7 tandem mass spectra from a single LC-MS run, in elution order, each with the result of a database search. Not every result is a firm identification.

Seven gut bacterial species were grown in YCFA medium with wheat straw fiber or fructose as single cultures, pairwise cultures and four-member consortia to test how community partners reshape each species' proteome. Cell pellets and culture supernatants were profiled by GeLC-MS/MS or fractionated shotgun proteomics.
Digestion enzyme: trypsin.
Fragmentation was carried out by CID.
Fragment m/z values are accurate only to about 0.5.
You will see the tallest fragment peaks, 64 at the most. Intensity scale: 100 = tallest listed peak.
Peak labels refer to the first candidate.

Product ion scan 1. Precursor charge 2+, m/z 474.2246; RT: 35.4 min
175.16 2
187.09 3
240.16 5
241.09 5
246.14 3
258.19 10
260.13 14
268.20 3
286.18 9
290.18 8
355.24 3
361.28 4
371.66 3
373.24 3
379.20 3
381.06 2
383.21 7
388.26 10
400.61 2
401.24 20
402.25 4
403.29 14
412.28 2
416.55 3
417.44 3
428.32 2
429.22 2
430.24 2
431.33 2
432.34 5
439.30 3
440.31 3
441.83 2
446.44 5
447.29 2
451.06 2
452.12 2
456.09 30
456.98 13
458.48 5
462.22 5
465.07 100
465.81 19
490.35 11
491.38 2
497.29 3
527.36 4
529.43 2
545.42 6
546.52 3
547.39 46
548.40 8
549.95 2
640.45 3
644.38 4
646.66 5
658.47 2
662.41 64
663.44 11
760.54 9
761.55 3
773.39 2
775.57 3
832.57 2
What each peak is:
| m/z | ion |
|---|---|
| 175.16 | y1 +R |
| 290.18 | y2 +D |
| 403.29 | y3 +I |
| 490.35 | y4 +S |
| 547.39 | y5 +G |
| 662.41 | y6 +D |
| 775.57 | y7 +L |
| 388.26 | y7(2+) |
| 832.57 | y8 +G |
| 286.18 | b3 +N[Deamidated]GL |
| 401.24 | b4 +D |
| 545.42 | b6 +GS |
| 658.47 | b7 +I |
| 773.39 | b8 +D |
| 529.43 | y5-H2O |
| 644.38 | y6-H2O |
| 268.20 | b3-H2O |
| 383.21 | b4-H2O |
| 440.31 | b5-H2O |
| 527.36 | b6-H2O |
| 640.45 | b7-H2O |
| 258.19 | a3 |
| 373.24 | a4 |
| 430.24 | a5 |
| 465.07 | prec-H2O(2+) |
| 402.25 | b4+i |
| 491.38 | y4+i |
| 546.52 | b6+i |
| 548.40 | y5+i |
| 663.44 | y6+i |
Proposed peptide: N[Deamidated]GLDGSIDR, 99%
Explained intensity: 68%

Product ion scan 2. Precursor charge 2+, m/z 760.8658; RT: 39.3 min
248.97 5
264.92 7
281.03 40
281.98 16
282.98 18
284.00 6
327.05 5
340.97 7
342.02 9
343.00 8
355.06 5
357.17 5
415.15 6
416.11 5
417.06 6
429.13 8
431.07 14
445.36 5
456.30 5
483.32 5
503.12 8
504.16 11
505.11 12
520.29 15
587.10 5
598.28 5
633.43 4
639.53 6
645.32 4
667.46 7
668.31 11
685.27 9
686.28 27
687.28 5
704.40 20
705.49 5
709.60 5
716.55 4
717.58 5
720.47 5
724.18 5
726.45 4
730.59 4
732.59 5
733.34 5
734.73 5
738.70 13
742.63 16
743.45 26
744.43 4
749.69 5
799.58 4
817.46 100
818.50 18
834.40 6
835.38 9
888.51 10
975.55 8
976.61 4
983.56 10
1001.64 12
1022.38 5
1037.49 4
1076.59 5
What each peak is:
| m/z | ion |
|---|---|
| 520.29 | y4 |
| 633.43 | y5 +L |
| 720.47 | y6 +S |
| 817.46 | y7 +P |
| 888.51 | y8 +A |
| 975.55 | y9 +S |
| 1076.59 | y10 +T |
| 704.40 | b7 |
| 1001.64 | b10 +PSL |
| 686.28 | b7-H2O |
| 983.56 | b10-H2O |
| 705.49 | b7+i |
| 818.50 | y7+i |
| 976.61 | y9+i |
Proposed peptide: TN[Deamidated]EVTSAPSLPM[Oxidation]TR, 95%
Explained intensity: 38%

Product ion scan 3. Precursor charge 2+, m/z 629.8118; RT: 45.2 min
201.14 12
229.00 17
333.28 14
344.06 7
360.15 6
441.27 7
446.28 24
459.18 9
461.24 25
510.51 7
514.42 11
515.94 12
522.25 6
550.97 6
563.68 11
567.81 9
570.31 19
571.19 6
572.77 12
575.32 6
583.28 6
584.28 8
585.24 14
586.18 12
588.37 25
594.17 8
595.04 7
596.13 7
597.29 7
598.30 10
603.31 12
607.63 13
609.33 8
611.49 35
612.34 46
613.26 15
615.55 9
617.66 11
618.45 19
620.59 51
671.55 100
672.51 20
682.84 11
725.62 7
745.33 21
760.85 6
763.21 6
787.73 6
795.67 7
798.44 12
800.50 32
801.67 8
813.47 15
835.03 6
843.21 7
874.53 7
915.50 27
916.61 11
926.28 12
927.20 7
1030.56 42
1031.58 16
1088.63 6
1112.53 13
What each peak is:
| m/z | ion |
|---|---|
| 333.28 | y3 +SVK |
| 461.24 | y4 +Q |
| 671.55 | y6 +PI |
| 800.50 | y7 +E |
| 915.50 | y8 +D |
| 1030.56 | y9 +D |
| 515.94 | y9(2+) |
| 344.06 | b3 +N[Deamidated]LD |
| 459.18 | b4 +D |
| 588.37 | b5 +E |
| 798.44 | b7 +PI |
| 1112.53 | b10 +QSV |
| 441.27 | b4-H2O |
| 570.31 | b5-H2O |
| 201.14 | a2 |
| 620.59 | prec-H2O(2+) |
| 672.51 | y6+i |
| 801.67 | y7+i |
| 916.61 | y8+i |
| 1031.58 | y9+i |
Proposed peptide: N[Deamidated]LDDEPIQSVK, 95%
Explained intensity: 48%

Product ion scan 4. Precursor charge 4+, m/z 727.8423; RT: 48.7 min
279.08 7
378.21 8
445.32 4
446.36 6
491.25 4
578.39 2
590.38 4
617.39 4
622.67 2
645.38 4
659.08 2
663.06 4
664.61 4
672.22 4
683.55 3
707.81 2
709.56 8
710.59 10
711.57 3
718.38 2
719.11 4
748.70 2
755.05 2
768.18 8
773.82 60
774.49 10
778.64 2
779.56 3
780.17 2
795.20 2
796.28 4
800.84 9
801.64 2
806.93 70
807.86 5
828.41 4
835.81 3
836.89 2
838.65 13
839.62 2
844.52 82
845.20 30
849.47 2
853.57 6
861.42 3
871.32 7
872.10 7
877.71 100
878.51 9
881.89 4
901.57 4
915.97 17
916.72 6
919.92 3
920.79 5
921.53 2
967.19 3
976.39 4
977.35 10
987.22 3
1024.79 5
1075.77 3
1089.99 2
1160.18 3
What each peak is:
| m/z | ion |
|---|---|
| 446.36 | y4 |
| 617.39 | y6 +GN |
| 976.39 | y9 +DEN[Deamidated] |
| 1160.18 | y21(2+) |
| 773.82 | y21(3+) |
| 806.93 | y22(3+) +V |
| 877.71 | y24(3+) +VL |
| 279.08 | b2 +YD |
| 378.21 | b3 +V |
| 491.25 | b4 +L |
| 590.38 | b5 +V |
| 967.19 | b17(2+) |
| 800.84 | y22-H2O(3+) |
| 838.65 | y23-H2O(3+) |
Proposed peptide: YDVLVGNAHVTDKEYEVDEN[Deamidated]GNPTTK, 95%
Explained intensity: 47%

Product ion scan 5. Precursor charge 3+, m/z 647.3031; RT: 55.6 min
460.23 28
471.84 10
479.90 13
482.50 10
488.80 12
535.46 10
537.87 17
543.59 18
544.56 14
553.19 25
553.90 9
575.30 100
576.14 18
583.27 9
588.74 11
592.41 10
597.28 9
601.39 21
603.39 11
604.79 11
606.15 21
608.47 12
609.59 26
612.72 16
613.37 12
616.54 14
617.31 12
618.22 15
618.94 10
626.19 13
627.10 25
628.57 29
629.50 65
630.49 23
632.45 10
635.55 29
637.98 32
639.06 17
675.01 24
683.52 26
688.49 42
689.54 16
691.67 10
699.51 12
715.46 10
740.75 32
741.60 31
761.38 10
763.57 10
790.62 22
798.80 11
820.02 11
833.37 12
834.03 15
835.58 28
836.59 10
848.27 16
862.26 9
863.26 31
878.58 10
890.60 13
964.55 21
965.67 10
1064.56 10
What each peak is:
| m/z | ion |
|---|---|
| 460.23 | y4 |
| 575.30 | y5 +D |
| 688.49 | y6 +L |
| 835.58 | y7 +F |
| 964.55 | y8 +E |
| 628.57 | y10(2+) +YQ |
| 863.26 | y14(2+) |
| 488.80 | b8(2+) |
| 627.10 | b10(2+) +EF |
| 683.52 | b11(2+) +L |
| 740.75 | b12(2+) +D |
| 834.03 | b14(2+) +GE |
| 576.14 | y5+i |
| 689.54 | y6+i |
| 836.59 | y7+i |
| 965.67 | y8+i |
Proposed peptide: NTKPEN[Deamidated]YQEFLDGEVR, 50%; N[Deamidated]TKPENYQEFLDGEVR, 35%; NTKPENYQ[Deamidated]EFLDGEVR, 5%

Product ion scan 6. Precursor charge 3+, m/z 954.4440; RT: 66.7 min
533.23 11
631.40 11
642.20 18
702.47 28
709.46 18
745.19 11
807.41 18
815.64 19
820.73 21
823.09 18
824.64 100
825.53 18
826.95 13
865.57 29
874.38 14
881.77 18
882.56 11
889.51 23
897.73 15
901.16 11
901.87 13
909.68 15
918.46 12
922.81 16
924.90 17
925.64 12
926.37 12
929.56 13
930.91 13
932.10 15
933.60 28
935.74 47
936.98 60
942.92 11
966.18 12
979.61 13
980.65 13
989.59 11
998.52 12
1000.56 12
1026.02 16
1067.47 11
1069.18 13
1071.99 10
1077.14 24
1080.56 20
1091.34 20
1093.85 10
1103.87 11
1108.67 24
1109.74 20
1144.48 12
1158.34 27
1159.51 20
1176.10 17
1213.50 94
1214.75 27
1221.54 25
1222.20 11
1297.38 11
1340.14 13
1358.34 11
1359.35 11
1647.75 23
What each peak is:
| m/z | ion |
|---|---|
| 631.40 | y5 |
| 702.47 | y6 +A |
| 865.57 | y7 +Y |
| 979.61 | y8 +N |
| 1108.67 | y9 +E |
| 1221.54 | y10 +L |
| 1647.75 | y14 |
| 824.64 | y14(2+) |
| 874.38 | y15(2+) +V |
| 930.91 | y16(2+) +N |
| 1158.34 | y20(2+) |
| 1222.20 | y21(2+) +Q |
| 1000.56 | b9 |
| 1213.50 | b11 +NV |
| 820.73 | b15(2+) |
| 998.52 | b18(2+) +LEN |
| 989.59 | b18-H2O(2+) |
| 709.46 | b6 or y12-H2O(2+) |
| 1109.74 | y9+i |
Proposed peptide: AQFAQYGM[Oxidation]SNVPDDVLENYANEQLK with an M+1 precursor, 95%
Explained intensity: 40%

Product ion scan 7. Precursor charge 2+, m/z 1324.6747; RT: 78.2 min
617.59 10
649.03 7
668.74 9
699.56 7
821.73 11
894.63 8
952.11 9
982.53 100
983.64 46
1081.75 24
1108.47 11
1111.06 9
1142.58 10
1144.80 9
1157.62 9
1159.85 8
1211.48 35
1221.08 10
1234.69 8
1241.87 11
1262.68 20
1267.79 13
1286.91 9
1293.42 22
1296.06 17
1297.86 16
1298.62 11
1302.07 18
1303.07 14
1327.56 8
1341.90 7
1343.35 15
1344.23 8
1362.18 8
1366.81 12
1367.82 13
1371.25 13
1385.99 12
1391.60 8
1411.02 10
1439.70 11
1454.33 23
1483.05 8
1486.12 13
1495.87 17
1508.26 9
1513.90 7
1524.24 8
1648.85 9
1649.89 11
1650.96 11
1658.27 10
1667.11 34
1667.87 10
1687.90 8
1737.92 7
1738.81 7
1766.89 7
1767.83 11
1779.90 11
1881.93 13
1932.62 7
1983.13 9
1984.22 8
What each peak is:
| m/z | ion |
|---|---|
| 699.56 | y5 |
| 982.53 | y8 +PGE |
| 1081.75 | y9 +V |
| 1366.81 | y12 +GDI |
| 1495.87 | y13 +E |
| 1766.89 | y16 +GTL |
| 1881.93 | y17 +N[Deamidated] |
| 1983.13 | y18 +T |
| 1211.48 | y22(2+) |
| 1267.79 | y23(2+) +L |
| 1667.11 | b16 |
| 1648.85 | b16-H2O |
| 1649.89 | b16-NH3 |
| 983.64 | y8+i |
| 1650.96 | b16-NH3+i |
| 1984.22 | y18+i |
Proposed peptide: NLPIEVTN[Deamidated]GTLEGDIVPGEITFYR, 85%
Explained intensity: 41%